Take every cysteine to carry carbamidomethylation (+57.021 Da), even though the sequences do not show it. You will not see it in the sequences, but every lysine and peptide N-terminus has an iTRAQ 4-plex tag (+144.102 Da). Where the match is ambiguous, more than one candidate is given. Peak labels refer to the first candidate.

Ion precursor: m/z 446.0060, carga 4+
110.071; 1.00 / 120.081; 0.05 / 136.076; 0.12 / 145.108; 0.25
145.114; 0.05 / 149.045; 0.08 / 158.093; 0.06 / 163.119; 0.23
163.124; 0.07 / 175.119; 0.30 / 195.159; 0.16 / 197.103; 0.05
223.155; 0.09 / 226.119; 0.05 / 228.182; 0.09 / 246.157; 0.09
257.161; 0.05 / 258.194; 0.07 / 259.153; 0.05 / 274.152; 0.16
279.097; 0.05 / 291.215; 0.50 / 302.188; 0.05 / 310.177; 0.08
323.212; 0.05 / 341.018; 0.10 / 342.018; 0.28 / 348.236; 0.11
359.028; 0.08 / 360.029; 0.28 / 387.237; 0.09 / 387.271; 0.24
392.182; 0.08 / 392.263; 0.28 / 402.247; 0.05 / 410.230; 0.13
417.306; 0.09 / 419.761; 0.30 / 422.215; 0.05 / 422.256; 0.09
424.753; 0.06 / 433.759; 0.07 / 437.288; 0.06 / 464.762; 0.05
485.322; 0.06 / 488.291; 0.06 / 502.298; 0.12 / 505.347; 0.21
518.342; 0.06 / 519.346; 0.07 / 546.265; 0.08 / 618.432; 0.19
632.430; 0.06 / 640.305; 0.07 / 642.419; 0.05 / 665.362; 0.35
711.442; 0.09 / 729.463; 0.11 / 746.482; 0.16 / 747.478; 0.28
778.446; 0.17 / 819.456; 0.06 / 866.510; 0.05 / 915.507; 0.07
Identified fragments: 175.119 is y1, 387.271 is y3, 502.298 is y4, 665.362 is y5, 778.446 is y6, 915.507 is y7, 417.306 is b1, 642.419 is b3, 866.510 is b5, 433.759 is b5^2, 158.093 is y1-NH3, 257.161 is y2-NH3, 711.442 is b4-H2O, 424.753 is b5-H2O^2, 392.182 is int IYD, 110.071 is H immonium, 136.076 is Y immonium, 145.108 is tag ion
Leading candidate: KPQSHHIYDLVR, confident
Error: -2.2 ppm
Share of listed intensity explained: 37%
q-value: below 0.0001
Source protein: Solute carrier family 22 member 21 (Slc22a21, Q9WTN6)
Location: 328-339
Taxon: Mus musculus
Observed mass: 1779.995 Da
Residues the ladder does not order: P2-Q3, S4-H5, L10-V11

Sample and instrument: Species sampled: Mus musculus. Conditions of this sample: material: sperm; itraq mix: Cmtm4 knockout and wild type. Proteins were subjected to digestion with trypsin. MS/MS acquired on Q Exactive.